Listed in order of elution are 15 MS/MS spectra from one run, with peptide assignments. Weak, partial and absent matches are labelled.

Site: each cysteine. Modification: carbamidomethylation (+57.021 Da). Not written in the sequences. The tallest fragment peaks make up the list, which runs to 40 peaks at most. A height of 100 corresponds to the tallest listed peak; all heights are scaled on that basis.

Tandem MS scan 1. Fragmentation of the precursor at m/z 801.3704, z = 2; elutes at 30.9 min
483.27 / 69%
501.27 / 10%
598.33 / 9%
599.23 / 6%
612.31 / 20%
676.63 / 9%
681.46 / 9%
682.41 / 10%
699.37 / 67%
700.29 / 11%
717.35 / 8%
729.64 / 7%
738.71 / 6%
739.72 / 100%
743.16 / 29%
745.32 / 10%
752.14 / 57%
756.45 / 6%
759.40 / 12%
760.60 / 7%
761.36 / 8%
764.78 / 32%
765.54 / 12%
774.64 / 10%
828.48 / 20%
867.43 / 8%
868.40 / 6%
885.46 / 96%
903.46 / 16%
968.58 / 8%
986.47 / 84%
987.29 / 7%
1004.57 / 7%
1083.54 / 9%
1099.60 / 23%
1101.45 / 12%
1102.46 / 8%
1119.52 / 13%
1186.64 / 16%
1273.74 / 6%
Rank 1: VDNSSLTGESEPQT(-h2o)R (fairly confident)
Modified residues: dehydration on T14
Monoisotopic mass: 1600.7329 Da
Fragment ions:
483.27 → y4
598.33 → b6-H2O
612.31 → y5
681.46 → y6-H2O
682.41 → y6-NH3
699.37 → y6
700.29 → y6 M+1
717.35 → b7
752.14 → y14(2+)
756.45 → b8-H2O
828.48 → y7
867.43 → y8-H2O
885.46 → y8
903.46 → b9
968.58 → y9-H2O
986.47 → y9
987.29 → y9 M+1
1099.60 → y10
1101.45 → b11-H2O
1119.52 → b11
1186.64 → y11
1273.74 → y12

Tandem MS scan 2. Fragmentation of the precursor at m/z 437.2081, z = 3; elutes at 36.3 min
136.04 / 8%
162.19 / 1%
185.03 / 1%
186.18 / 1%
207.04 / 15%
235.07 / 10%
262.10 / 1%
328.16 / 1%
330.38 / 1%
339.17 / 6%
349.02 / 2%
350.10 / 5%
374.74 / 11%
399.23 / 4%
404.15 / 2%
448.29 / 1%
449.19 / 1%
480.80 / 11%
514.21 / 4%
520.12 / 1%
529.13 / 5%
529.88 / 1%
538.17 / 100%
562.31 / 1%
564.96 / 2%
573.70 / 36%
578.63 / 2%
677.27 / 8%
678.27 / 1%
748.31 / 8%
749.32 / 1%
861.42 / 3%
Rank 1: YAN(deam)VIAYDHSR (confident)
Modified residues: deamidation on N3
Monoisotopic mass: 1308.6099 Da
Fragment ions:
136.04 → Y immonium
207.04 → a2
235.07 → b2
339.17 → y5(2+)
350.10 → b3
374.74 → y6(2+)
399.23 → y3
449.19 → b4
480.80 → y8(2+)
514.21 → y4
529.13 → y9-H2O(2+)
538.17 → y9(2+)
562.31 → b5
564.96 → y10-H2O(2+)
573.70 → y10(2+)
677.27 → y5
678.27 → y5 M+1
748.31 → y6
749.32 → y6 M+1
861.42 → y7

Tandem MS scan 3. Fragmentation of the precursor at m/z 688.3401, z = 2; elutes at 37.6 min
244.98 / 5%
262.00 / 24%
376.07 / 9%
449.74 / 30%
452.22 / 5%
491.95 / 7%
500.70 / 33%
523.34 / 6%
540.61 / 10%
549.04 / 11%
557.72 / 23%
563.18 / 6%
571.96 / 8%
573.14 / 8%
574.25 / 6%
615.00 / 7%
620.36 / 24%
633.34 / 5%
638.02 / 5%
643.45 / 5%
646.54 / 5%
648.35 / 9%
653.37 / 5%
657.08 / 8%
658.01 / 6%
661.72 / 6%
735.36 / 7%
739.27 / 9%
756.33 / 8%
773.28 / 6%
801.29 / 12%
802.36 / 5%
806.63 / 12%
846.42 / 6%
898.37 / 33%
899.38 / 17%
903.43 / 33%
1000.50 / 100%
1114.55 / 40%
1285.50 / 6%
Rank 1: LSEFPPASQADGR at M+1 (tentative)
Fragment ions:
449.74 → y9(2+)
523.34 → y10(2+)
633.34 → y6
643.45 → a6
653.37 → b6-H2O
801.29 → y8
802.36 → y8 M+1
898.37 → y9
899.38 → y9 M+1

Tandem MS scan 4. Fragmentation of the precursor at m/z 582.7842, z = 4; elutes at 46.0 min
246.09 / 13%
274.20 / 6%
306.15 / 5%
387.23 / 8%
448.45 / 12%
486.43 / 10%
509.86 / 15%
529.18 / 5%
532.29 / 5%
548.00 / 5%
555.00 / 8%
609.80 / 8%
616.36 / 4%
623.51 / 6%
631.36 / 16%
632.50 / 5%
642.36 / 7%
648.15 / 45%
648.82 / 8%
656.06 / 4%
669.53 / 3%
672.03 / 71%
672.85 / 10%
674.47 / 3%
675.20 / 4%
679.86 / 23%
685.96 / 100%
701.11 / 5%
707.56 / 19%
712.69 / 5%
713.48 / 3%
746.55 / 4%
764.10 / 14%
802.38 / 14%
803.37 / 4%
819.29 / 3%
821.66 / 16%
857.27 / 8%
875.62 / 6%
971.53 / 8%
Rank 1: CLLNN(deam)ADLAPHHPKDPVEMR (leaning); CLLN(deam)NADLAPHHPKDPVEMR (doubtful)
Same sequence; the site is what is uncertain.
Fragment ions (first sequence):
246.09 → a2
274.20 → b2
306.15 → y2
387.23 → b3
448.45 → y11(3+)
486.43 → y8(2+)
509.86 → y13(3+)
555.00 → y9(2+)
616.36 → b5
623.51 → y10(2+)
631.36 → y5
632.50 → y5 M+1
648.15 → y17(3+)
672.03 → y11(2+)
685.96 → y18(3+)
707.56 → y12(2+)
764.10 → y13(2+)
802.38 → b7
803.37 → b7 M+1
821.66 → y14(2+)
971.53 → y8

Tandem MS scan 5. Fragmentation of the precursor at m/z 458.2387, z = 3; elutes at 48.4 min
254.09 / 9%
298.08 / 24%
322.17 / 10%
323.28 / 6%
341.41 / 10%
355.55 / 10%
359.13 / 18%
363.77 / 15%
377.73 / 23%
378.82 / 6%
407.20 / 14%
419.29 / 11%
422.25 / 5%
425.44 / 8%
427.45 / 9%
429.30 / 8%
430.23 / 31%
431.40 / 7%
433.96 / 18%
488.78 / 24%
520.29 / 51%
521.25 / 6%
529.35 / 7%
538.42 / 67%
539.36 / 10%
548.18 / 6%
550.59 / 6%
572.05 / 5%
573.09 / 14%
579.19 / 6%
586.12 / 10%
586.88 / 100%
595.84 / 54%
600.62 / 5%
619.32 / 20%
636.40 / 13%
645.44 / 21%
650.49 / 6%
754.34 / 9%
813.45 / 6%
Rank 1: unknown

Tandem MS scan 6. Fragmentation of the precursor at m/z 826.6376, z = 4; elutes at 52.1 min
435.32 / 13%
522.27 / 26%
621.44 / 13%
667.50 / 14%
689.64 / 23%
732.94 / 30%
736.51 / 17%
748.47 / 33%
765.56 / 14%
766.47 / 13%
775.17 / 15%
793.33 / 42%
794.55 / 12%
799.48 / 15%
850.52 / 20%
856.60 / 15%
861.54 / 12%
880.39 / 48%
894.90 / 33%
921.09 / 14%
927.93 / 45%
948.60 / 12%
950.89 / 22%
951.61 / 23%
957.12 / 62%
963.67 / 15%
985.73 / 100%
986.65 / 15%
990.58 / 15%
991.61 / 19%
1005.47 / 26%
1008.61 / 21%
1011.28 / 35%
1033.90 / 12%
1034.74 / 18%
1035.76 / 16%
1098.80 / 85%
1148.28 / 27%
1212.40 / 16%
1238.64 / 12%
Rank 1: DNRDHLVPSTHYIYEEPEVQSGDVSYPR at M+1 (confident)
Modified residues: none
Monoisotopic mass: 3301.5276 Da
Fragment ions:
435.32 → y3
522.27 → y4
621.44 → y5
667.50 → y12(2+)
732.94 → b18(3+)
736.51 → y6
775.17 → b13(2+)
793.33 → y7
850.52 → b7
856.60 → b14(2+) or b22(3+)
880.39 → y8
894.90 → b23(3+)
921.09 → b15(2+)
927.93 → b24(3+)
957.12 → b25(3+)
985.73 → b16(2+)
990.58 → y9-H2O
991.61 → y9-NH3
1008.61 → y9
1011.28 → b26(3+)
1098.80 → b18(2+)
1148.28 → b19(2+)
1212.40 → b20(2+)

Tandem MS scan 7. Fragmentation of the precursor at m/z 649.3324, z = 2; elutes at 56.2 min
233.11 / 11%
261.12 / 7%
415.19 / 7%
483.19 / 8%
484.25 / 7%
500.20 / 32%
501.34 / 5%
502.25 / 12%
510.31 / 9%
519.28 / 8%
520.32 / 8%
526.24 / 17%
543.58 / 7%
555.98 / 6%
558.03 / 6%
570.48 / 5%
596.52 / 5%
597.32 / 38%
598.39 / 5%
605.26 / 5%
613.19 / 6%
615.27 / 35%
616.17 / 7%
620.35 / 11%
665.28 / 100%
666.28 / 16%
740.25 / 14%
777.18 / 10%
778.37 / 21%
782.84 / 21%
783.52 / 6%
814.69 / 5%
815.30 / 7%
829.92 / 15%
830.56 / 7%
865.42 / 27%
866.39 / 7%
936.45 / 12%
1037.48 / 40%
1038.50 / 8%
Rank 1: FITASLPCNKF (confident)
Modified residues: only the fixed ones
Monoisotopic mass: 1296.6536 Da
Fragment ions:
233.11 → a2
261.12 → b2
415.19 → b4-H2O
502.25 → b5-H2O
510.31 → y9-H2O(2+)
519.28 → y9(2+)
605.26 → a6
615.27 → b6-H2O
616.17 → b6-H2O M+1
665.28 → y5
666.28 → y5 M+1
778.37 → y6
865.42 → y7
866.39 → y7 M+1
936.45 → y8
1037.48 → y9
1038.50 → y9 M+1

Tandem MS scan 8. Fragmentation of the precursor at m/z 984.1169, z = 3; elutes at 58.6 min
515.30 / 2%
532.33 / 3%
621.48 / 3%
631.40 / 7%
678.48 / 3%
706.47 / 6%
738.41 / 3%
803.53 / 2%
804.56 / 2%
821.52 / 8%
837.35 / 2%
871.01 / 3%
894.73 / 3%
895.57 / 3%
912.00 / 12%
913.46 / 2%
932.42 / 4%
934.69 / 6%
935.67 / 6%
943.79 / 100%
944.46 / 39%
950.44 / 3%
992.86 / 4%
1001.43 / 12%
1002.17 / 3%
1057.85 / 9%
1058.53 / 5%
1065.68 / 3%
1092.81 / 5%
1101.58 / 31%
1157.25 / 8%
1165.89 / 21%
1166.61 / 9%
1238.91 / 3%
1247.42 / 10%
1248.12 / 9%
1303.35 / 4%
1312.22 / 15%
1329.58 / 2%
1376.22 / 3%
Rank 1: LSQEYESIDPGQQFTWEHSNLEANK (fairly confident)
Modified residues: none
Monoisotopic mass: 2949.3417 Da
Fragment ions:
621.48 → b5
837.35 → b7
932.42 → b8-H2O
943.79 → y16(2+)
950.44 → b8
1001.43 → y17(2+)
1057.85 → y18(2+)
1165.89 → y20(2+)
1247.42 → y21(2+)
1329.58 → b12-H2O

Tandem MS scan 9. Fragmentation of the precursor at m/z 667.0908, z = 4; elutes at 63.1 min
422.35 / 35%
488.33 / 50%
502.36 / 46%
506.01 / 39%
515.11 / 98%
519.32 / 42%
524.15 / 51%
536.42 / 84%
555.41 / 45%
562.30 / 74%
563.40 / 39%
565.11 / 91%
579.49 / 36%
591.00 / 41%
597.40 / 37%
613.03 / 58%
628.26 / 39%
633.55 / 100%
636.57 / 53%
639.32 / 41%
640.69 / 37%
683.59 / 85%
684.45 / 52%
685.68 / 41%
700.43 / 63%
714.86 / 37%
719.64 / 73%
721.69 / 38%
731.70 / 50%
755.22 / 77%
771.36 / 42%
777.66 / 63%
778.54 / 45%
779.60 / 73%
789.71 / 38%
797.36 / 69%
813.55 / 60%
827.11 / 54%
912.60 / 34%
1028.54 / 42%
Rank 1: EAGAPGPATETELAAAAQPGAETALTLR at M+1 (tentative)
Fragment ions:
502.36 → y4
719.64 → b16(2+)
755.22 → b17(2+)
777.66 → y16(2+)
1028.54 → y10

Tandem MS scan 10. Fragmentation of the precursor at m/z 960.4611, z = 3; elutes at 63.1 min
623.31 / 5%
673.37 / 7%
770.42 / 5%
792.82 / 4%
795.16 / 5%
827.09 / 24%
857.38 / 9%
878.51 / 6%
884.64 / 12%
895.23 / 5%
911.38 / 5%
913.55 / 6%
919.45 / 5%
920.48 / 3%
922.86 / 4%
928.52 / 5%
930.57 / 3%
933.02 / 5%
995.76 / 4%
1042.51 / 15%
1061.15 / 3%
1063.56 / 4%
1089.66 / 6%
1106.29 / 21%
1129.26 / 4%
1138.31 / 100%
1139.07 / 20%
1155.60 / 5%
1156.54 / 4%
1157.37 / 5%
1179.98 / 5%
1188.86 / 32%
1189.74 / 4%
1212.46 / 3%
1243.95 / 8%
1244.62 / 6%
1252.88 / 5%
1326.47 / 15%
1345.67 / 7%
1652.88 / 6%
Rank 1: INFQTPGMLSHPPIPITDMAEHM(ox)ER at M+1 (tentative); INFQTPGMLSHPPIPITDM(ox)AEHMER at M+1 (tentative)
Same sequence; the site is what is uncertain.
Fragment ions (first sequence):
770.42 → y6-H2O
827.09 → y14(2+)
884.64 → y23(3+)
919.45 → y7
920.48 → y7 M+1
995.76 → y17(2+)
1061.15 → y18(2+)
1129.26 → y20-H2O(2+)
1138.31 → y20(2+)
1188.86 → y21(2+)
1252.88 → y22(2+)
1326.47 → y23(2+)
1345.67 → y11
1652.88 → y14

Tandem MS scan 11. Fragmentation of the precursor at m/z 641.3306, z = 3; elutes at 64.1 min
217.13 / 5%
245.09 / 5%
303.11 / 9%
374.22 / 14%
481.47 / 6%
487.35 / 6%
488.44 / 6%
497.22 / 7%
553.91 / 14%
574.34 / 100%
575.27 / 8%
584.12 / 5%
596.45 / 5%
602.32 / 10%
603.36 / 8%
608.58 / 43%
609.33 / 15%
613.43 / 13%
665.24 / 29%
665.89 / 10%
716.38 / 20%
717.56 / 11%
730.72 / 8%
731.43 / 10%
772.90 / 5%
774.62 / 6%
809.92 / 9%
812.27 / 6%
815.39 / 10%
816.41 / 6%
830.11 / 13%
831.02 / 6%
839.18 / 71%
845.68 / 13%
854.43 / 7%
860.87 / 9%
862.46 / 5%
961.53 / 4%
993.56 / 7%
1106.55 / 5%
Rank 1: MIPSTSQTFLVNDLAAGR at M+1 (fairly confident)
Modified residues: none
Monoisotopic mass: 1919.9775 Da
Fragment ions:
217.13 → a2
245.09 → b2
303.11 → y3
374.22 → y4
487.35 → y5
497.22 → b9(2+)
553.91 → b10(2+)
602.32 → y6
716.38 → y7
717.56 → y7 M+1
774.62 → b14(2+)
809.92 → b15(2+)
815.39 → y8
816.41 → y8 M+1
830.11 → y16-H2O(2+)
839.18 → y16(2+)
845.68 → b16(2+)
993.56 → b9
1106.55 → b10

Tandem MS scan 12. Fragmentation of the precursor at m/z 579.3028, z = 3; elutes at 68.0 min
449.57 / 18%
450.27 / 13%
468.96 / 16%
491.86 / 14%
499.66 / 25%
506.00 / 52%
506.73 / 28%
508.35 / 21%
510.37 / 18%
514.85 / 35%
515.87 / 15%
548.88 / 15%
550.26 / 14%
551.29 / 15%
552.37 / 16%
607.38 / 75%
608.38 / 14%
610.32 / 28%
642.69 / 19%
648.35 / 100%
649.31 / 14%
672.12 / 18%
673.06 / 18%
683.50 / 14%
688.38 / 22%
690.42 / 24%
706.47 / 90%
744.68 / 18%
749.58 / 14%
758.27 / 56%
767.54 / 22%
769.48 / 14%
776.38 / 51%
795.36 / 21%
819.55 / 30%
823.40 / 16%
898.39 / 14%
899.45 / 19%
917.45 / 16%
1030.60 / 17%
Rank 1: ALWENN(deam)STIVVM(ox)LTK (tentative); ALWEN(deam)NSTIVVM(ox)LTK (tentative)
Same sequence; the site is what is uncertain.
Fragment ions (first sequence):
450.27 → b8-H2O(2+)
508.35 → y4
607.38 → y5
608.38 → y5 M+1
683.50 → y12(2+)
688.38 → b12(2+) or y6-H2O
706.47 → y6
776.38 → y13(2+)
795.36 → b14(2+)
819.55 → y7
899.45 → b8-H2O
917.45 → b8
1030.60 → b9

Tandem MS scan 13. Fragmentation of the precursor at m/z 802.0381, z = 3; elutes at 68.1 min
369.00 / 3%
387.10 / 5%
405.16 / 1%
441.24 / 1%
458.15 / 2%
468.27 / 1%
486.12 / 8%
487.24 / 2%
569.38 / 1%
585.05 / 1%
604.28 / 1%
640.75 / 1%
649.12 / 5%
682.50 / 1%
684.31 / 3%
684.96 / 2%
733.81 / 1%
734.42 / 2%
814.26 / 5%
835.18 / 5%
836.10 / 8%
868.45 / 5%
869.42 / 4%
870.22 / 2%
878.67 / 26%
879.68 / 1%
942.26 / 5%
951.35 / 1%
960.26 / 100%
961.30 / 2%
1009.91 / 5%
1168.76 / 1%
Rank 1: (fo)-DENVYECVAQNSVGEITIHAK (fairly confident)
Modified residues: formylation on the N-terminus
Monoisotopic mass: 2403.1013 Da
Fragment ions:
369.00 → b3-H2O
387.10 → b3
458.15 → a4
486.12 → b4
487.24 → b4 M+1
684.31 → y13(2+)
868.45 → y8
878.67 → y16(2+)
960.26 → y17(2+)
1009.91 → y18(2+)

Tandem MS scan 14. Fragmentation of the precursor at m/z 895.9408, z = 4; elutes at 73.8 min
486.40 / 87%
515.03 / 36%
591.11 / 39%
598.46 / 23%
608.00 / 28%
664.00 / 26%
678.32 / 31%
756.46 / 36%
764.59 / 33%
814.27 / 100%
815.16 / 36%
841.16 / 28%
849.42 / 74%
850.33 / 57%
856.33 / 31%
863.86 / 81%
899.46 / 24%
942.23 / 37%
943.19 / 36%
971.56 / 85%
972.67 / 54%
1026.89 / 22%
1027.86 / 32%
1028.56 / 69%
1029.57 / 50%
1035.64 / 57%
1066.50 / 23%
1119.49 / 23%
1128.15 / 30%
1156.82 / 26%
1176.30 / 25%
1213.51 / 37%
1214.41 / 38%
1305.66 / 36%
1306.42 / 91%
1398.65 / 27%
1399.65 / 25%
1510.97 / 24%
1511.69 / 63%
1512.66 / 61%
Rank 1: YSIGGLSPN(deam)SEYEIWVSAVNSIGQGPPSESVVTR (leaning)
Fragment ions:
486.40 → y9(2+)
664.00 → y13(2+)
678.32 → b7
764.59 → y15(2+)
849.42 → y17(2+)
942.23 → b17(2+) or y19(2+)
971.56 → y9
972.67 → y9 M+1
1027.86 → b19(2+)
1028.56 → y10
1029.57 → y10 M+1
1035.64 → y20(2+)
1119.49 → b21-H2O(2+) or b21-NH3(2+)
1128.15 → b21(2+)
1156.82 → y22(2+)
1213.51 → y12
1305.66 → b25(2+)
1398.65 → b13
1399.65 → b13 M+1
1510.97 → b29(2+)
1511.69 → b14
1512.66 → b14 M+1

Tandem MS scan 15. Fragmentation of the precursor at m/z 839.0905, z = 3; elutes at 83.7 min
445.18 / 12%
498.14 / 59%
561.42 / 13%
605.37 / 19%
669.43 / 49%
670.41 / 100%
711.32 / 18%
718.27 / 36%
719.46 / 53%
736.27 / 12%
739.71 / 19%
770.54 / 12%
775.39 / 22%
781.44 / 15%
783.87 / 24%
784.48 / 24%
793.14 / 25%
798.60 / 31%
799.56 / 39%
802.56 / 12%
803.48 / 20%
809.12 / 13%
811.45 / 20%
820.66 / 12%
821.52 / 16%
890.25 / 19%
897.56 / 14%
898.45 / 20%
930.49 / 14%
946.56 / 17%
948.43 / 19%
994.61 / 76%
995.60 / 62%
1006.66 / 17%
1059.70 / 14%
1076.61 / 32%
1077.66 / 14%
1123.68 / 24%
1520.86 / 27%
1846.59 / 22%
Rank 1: MLSATTMIVQWEEPVEPN(deam)GLIR (tentative); MLSATTMIVQWEEPVEPNGLIR at M+1 (doubtful)
Fragment ions (first sequence):
498.14 → y9(2+)
605.37 → b6
670.41 → y6
711.32 → y12-H2O(2+)
718.27 → b7-H2O
736.27 → b7
781.44 → y7-H2O
784.48 → y13(2+)
799.56 → y7
821.52 → a8
898.45 → y8
930.49 → b9-H2O
948.43 → b9
1006.66 → y17(2+)
1059.70 → b10-NH3
1076.61 → b10
1077.66 → b10 M+1
1520.86 → b13

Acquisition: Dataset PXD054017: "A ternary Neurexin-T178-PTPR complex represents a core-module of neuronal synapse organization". Organisms in this study: Mus musculus and Rattus norvegicus. Proteins were cut into peptides with trypsin. Precursors were fragmented using CID. The fragment scans are low resolution (about ±0.5 m/z).